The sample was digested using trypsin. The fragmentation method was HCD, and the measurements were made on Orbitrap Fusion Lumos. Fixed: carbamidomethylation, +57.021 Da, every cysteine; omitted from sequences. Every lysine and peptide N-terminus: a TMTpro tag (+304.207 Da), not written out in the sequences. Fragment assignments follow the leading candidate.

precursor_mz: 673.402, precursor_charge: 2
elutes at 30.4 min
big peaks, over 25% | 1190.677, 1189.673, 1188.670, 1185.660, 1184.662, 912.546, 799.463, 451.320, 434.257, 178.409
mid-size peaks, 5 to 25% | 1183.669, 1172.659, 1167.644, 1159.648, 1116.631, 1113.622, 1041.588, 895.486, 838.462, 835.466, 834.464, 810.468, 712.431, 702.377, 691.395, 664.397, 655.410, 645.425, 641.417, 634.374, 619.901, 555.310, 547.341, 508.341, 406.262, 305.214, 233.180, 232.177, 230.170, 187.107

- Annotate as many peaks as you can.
  y1 +K = 451.320, y2 +G = 508.341, y3 +F = 655.410, y4 +G = 712.431, y5 +S = 799.463, y6 +I = 912.546, b1 +Q(+0.98) = 434.257, b2 +I = 547.341, b3 +S = 634.374, b4 +G = 691.395, b5 +F = 838.462, b6 +G = 895.486, a1 = 406.262, a5 = 810.468, precursor-H2O(2+) = 664.397, intact tag = 305.214

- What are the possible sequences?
  Q(+0.98)ISGFGK
Confidence: almost certain, 99%

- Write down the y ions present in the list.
  y1, y2, y3, y4, y5 and y6.